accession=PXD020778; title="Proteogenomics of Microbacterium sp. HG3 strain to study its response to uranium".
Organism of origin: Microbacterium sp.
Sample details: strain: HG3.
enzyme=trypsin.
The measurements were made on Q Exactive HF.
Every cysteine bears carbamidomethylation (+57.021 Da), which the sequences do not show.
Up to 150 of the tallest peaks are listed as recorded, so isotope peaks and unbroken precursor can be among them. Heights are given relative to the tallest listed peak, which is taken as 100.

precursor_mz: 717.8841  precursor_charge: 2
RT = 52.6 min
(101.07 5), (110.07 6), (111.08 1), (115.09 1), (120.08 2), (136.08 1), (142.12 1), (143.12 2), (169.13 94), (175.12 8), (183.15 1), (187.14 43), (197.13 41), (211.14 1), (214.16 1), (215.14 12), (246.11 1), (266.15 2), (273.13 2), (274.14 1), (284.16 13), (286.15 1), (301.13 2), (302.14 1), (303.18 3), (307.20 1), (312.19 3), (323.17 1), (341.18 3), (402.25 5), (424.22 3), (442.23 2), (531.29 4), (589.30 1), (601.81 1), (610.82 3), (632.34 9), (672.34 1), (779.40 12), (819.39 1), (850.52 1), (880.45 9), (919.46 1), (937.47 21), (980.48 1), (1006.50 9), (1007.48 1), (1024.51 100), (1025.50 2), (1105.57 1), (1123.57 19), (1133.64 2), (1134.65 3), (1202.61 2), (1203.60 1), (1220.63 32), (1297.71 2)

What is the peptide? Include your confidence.
TLPVSGTFTEVQR (99%)

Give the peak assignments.
175.12: y1, 303.18: y2, 402.25: y3, 531.29: y4, 632.34: y5, 779.40: y6, 880.45: y7, 937.47: y8, 1024.51: y9, 1123.57: y10, 1220.63: y11, 610.82: y11^2, 215.14: b2, 312.19: b3, 286.15: y2-17, 919.46: y8-18, 1006.50: y9-18, 1007.48: y9-17, 1105.57: y10-18, 1202.61: y11-18, 1203.60: y11-17, 197.13: b2-18, 187.14: a2, 183.15: int LP-28, 211.14: int LP, 246.11: int SGT, 266.15: int PVS-18, 284.16: int PVS, 341.18: int PVSG, 442.23: int PVSGT, 589.30: int PVSGTF, 101.07: imm Q, 120.08: imm F, 1025.50: y9 iso1

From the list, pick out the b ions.
b2 and b3.

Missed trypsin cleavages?
The peptide contains none.